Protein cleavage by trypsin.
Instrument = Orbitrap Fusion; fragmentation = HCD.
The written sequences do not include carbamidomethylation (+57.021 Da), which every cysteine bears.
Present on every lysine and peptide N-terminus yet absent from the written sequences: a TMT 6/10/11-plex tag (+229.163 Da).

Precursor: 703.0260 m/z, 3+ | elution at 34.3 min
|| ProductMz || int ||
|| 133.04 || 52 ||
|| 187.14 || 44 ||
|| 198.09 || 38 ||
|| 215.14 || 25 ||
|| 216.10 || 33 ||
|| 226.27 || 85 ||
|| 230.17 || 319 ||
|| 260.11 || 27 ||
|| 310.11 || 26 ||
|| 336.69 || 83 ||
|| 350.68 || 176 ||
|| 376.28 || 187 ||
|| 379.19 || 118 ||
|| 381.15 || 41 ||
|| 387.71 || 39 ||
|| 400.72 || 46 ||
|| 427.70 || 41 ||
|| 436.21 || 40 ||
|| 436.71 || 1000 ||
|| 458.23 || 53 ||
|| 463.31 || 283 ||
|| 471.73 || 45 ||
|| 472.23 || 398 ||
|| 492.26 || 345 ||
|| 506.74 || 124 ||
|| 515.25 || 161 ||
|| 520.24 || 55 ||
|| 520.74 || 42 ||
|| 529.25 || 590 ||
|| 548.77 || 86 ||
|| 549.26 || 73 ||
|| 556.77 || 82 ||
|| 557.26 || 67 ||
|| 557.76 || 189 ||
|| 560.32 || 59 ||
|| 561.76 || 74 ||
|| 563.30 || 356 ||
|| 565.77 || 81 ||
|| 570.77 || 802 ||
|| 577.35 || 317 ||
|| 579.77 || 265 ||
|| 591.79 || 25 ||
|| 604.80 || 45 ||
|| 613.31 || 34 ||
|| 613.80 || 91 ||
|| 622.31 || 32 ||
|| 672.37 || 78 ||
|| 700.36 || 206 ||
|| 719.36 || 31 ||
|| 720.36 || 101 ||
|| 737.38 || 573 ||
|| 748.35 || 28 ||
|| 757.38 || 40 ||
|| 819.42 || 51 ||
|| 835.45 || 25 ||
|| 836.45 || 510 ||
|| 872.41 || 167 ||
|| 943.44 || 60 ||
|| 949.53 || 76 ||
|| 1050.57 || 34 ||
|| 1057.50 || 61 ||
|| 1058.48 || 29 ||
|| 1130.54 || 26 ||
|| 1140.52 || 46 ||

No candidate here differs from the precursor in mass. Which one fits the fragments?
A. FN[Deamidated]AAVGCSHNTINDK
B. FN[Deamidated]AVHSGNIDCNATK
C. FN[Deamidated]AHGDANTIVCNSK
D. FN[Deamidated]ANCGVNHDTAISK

The answer is C, FN[Deamidated]AHGDANTIVCNSK.

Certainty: high, 98%
Annotation: 133.04 [imm(C(cam))] | 187.14 [int(TI-CO)] | 198.09 [int(NT-H2O)] | 215.14 [int(TI)] | 216.10 [int(NT)] | 230.17 [intact tag] | 260.11 [int(VC)] | 310.11 [int(HGD)] | 350.68 [b4++] | 376.28 [y1] | 379.19 [b5++] | 381.15 [int(N[Deamidated]AHG)] | 427.70 [b6-H2O++] | 436.71 [b6++] | 463.31 [y2] | 472.23 [b7++] | 492.26 [b2] | 520.24 [b8-H2O++] | 520.74 [b8-NH3++] | 529.25 [b8++] | 560.32 [y3-NH3] | 563.30 [b3] | 570.77 [b9-H2O++] | 577.35 [y3] | 579.77 [b9++] | 672.37 [a4] | 700.36 [b4] | 719.36 [y4-H2O] | 720.36 [y4-NH3] | 737.38 [y4] | 757.38 [b5] | 819.42 [y5-NH3] | 836.45 [y5] | 872.41 [b6] | 943.44 [b7] | 949.53 [y6] | 1050.57 [y7] | 1057.50 [b8] | 1140.52 [b9-H2O]